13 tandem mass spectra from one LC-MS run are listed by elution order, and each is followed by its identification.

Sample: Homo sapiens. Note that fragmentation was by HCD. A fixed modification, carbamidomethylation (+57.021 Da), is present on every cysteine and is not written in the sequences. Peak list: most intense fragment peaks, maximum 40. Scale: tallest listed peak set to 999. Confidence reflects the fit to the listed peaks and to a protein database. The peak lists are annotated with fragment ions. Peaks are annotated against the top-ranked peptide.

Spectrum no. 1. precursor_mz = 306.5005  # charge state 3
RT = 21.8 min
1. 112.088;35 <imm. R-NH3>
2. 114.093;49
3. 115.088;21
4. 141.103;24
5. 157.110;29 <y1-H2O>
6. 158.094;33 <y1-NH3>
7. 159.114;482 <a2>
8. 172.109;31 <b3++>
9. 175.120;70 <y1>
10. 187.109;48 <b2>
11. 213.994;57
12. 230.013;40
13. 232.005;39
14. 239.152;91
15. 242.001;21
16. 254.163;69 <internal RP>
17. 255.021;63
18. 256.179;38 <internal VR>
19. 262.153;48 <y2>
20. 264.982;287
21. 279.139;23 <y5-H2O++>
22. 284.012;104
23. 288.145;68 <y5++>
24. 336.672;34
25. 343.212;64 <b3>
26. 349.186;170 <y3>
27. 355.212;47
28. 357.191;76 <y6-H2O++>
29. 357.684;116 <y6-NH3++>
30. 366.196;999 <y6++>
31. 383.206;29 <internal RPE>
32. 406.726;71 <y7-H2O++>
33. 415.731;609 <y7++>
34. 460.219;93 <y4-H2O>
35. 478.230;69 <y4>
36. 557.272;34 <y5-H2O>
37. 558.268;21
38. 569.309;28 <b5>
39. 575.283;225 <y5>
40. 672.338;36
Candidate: SVRPESSR
Probability correct: 0.99

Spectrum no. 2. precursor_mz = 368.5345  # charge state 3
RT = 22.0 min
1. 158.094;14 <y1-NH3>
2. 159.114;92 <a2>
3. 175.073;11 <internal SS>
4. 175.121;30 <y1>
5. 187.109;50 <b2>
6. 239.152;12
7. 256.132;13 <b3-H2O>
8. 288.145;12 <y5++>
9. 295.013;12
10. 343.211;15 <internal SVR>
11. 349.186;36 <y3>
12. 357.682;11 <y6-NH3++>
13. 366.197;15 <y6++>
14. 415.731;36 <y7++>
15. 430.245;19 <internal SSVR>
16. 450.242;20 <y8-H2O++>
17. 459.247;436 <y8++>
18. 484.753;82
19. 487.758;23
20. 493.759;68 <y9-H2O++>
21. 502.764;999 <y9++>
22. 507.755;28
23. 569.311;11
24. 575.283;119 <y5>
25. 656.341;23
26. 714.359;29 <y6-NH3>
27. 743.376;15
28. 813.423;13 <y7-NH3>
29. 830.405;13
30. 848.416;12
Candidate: VSSVRPESSR
Probability correct: 0.99

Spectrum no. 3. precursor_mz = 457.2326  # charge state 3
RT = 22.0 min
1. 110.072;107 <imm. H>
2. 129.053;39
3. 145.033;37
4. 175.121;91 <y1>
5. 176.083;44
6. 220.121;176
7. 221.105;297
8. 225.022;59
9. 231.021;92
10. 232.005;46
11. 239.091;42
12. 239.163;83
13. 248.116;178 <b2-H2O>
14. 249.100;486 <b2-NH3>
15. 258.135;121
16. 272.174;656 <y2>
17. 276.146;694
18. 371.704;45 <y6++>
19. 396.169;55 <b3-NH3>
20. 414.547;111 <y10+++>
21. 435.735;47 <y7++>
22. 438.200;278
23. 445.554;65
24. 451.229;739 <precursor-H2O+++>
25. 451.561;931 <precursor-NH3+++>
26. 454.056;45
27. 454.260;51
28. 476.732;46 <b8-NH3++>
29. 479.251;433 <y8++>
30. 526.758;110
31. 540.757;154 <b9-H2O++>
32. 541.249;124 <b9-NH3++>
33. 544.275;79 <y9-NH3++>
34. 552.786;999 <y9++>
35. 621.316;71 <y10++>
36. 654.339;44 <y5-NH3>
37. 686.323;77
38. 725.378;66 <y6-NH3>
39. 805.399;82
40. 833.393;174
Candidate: QHFSQANREPR
Probability correct: 0.99

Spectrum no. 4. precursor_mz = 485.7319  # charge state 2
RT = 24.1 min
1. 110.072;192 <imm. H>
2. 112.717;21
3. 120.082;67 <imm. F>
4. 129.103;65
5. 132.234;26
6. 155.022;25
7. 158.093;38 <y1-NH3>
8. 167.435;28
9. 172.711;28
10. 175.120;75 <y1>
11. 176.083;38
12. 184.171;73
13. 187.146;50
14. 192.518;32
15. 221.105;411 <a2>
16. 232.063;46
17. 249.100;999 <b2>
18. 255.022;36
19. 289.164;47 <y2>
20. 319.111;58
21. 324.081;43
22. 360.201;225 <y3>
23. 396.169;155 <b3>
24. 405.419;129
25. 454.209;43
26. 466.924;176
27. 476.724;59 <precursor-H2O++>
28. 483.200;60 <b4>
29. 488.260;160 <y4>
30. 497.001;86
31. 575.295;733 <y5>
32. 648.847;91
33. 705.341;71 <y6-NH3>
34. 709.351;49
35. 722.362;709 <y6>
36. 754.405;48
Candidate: (pyro)-QHFSQANR
Probability correct: 0.99

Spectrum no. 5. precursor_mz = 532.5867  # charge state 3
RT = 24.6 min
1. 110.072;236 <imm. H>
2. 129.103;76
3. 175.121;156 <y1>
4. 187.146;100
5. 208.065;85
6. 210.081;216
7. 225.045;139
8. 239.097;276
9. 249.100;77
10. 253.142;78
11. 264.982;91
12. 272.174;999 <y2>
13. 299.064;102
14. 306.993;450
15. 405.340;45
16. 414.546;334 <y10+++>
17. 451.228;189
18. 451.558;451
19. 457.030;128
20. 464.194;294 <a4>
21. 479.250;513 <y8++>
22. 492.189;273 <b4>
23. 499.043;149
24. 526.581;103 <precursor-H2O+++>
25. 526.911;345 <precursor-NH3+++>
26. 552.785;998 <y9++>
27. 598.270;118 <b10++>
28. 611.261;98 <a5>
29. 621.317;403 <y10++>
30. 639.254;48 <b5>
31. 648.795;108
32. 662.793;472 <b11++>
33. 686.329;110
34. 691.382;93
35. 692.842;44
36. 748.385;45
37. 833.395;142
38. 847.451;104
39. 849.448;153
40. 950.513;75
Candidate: (pyro)-QDQHFSQANREPR
Probability correct: 0.99

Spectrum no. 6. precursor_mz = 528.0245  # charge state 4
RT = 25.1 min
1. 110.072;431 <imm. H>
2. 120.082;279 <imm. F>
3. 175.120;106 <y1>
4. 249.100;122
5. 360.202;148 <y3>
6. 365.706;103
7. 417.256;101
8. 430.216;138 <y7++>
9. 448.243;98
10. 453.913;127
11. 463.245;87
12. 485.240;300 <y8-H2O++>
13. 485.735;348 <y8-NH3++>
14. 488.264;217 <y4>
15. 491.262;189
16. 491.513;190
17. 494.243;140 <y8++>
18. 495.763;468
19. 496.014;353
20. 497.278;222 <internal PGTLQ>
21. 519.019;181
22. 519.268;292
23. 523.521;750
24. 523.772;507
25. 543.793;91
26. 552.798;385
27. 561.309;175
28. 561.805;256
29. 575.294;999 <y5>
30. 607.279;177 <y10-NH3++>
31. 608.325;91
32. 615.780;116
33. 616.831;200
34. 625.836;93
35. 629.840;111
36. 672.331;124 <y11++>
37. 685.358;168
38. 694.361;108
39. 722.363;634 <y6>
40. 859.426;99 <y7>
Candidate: PKRKPGTLQDQHFSQANR isolated at M+1
Probability correct: 0.85

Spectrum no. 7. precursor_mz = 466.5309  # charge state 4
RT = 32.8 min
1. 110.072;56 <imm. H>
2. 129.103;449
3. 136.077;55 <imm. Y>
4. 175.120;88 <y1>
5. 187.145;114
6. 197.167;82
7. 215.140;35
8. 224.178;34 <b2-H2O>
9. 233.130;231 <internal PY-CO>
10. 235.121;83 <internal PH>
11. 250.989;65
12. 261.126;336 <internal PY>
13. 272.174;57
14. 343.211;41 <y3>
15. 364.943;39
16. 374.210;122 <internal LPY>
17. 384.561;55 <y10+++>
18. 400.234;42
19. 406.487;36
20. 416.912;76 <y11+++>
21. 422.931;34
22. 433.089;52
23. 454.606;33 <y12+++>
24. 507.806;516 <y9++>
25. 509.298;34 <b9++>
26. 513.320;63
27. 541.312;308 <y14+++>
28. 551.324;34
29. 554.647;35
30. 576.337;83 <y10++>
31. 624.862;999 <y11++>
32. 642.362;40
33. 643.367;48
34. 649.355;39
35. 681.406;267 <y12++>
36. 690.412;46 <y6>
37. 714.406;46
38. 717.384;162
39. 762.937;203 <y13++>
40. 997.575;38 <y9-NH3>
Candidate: KLPYLPHPARPLHPAR
Probability correct: 0.99

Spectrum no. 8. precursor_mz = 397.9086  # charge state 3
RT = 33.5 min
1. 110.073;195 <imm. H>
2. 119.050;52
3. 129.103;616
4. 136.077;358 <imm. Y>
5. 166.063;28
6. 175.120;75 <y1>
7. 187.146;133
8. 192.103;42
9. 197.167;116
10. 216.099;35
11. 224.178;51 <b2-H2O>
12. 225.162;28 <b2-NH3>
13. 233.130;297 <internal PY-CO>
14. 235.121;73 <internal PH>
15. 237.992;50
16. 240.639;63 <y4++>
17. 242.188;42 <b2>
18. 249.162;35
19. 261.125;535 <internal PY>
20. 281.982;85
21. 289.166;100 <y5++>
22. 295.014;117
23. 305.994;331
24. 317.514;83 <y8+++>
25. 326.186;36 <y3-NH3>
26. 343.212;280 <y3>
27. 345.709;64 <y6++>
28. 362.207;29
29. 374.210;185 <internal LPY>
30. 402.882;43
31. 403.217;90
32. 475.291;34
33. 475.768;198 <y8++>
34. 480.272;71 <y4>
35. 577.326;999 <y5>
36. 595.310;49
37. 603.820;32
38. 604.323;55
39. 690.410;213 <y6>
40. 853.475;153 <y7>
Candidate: KLPYLPHPAR
Probability correct: 0.99

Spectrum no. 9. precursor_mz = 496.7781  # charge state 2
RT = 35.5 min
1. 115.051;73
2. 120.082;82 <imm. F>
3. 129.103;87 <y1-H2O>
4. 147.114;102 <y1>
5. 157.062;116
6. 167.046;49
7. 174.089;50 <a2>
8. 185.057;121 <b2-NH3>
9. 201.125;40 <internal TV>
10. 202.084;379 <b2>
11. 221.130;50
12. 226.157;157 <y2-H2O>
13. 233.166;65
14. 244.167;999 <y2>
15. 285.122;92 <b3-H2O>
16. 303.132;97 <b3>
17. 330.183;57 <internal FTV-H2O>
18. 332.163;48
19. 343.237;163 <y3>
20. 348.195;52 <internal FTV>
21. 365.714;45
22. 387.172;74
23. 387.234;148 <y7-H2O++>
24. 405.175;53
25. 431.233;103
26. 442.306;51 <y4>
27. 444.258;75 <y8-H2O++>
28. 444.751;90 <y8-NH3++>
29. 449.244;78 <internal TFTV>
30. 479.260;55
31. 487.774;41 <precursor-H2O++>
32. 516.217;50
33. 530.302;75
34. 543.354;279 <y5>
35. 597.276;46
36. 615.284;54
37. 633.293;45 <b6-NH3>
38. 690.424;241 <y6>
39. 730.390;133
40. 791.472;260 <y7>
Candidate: SNTFTVVPK
Probability correct: 0.99

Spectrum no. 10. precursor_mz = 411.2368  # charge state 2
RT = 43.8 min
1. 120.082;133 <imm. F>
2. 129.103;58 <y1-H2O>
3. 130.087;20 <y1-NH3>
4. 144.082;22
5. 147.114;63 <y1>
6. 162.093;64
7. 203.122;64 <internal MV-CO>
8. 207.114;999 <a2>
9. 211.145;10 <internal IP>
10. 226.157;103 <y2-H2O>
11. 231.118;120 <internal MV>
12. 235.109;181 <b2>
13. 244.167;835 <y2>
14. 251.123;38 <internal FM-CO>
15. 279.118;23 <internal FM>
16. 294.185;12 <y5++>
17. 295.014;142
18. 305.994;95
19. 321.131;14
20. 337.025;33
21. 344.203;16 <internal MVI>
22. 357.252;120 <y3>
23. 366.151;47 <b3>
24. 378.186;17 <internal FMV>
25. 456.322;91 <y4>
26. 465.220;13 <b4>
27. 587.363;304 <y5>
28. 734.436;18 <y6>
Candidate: SFMVIPK
Probability correct: 0.99

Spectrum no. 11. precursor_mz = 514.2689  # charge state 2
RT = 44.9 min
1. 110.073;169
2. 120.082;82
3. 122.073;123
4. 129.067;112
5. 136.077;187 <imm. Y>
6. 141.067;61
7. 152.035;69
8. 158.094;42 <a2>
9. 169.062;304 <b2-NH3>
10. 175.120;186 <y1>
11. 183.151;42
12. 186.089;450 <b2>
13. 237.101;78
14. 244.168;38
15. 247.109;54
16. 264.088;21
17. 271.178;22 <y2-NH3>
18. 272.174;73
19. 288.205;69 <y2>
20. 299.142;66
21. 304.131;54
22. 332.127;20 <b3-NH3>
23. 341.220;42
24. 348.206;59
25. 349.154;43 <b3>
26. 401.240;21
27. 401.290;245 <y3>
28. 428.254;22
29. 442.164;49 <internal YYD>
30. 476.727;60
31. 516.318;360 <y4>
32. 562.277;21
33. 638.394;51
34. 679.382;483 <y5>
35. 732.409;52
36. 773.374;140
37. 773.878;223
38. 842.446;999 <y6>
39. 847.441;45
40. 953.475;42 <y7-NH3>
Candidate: GQYYDLLR
Probability correct: 0.99

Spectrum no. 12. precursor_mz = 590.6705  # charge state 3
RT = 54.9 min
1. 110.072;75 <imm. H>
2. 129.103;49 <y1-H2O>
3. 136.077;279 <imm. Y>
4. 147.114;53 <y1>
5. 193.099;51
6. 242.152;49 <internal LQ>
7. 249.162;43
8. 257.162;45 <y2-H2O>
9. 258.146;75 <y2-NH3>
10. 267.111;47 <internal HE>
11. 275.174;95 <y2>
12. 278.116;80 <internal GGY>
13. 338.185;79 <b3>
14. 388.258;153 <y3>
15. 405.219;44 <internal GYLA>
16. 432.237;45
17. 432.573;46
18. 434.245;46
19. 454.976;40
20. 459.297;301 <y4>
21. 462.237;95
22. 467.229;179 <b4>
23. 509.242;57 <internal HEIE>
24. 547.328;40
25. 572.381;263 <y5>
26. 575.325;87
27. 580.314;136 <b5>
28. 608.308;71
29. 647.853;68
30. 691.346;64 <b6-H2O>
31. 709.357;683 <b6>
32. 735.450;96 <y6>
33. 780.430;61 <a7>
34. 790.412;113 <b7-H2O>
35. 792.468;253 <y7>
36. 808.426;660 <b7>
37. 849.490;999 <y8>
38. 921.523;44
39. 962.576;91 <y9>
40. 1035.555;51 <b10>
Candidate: TVHEIEVIGGYLALQK
Probability correct: 0.99

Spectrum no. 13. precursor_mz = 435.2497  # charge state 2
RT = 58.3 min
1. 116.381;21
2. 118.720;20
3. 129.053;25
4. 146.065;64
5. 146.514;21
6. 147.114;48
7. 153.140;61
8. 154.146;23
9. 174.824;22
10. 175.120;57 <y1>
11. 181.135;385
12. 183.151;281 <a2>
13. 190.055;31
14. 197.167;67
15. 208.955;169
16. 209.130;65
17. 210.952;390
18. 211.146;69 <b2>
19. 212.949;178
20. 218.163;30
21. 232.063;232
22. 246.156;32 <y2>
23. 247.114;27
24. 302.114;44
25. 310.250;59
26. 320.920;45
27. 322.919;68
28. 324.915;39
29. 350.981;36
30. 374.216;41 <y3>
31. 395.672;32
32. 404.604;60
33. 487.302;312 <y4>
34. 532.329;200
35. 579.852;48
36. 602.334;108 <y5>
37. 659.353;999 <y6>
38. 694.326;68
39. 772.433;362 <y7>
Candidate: PLGDLQAR
Probability correct: 0.99